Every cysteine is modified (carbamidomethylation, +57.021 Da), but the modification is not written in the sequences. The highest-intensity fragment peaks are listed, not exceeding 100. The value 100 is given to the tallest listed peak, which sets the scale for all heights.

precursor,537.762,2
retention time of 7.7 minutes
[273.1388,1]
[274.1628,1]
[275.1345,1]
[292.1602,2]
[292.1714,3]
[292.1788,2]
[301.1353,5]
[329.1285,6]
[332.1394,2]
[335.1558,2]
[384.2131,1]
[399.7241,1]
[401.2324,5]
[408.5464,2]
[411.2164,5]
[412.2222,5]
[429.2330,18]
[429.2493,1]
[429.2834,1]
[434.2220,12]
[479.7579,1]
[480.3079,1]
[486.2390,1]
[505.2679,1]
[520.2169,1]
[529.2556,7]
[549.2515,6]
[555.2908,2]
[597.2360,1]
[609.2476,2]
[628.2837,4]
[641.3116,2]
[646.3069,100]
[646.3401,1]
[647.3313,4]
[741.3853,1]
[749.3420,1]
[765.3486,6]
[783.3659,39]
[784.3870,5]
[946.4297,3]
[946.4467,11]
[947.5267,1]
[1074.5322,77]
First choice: KYHPDVCR
Confidence in the match: 0.99
Modified residues: only the fixed ones; Bond coverage: 6 of 7; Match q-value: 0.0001; Measured neutral mass: 1073.509 Da; Stretches of unproven order: C7-R8
Peak labels: 273.1388 (internal YH-CO), 274.1628 (b2-H2O), 275.1345 (y4^2), 292.1714 (b2), 301.1353 (internal YH), 335.1558 (y2), 401.2324 (a3), 411.2164 (b3-H2O), 429.2330 (b3), 434.2220 (y3), 529.2556 (precursor-NH3^2), 549.2515 (y4), 641.3116 (b5), 646.3069 (y5), 765.3486 (y6-H2O), 783.3659 (y6), 946.4297 (y7), 1074.5322 (precursor)

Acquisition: The sample comes from Arabidopsis thaliana. Conditions of this sample: material: seedlings; time: 10 days; extract: anti-GFP immunoprecipitation. The proteins were cleaved with trypsin. Acquisition: CID on timsTOF Pro.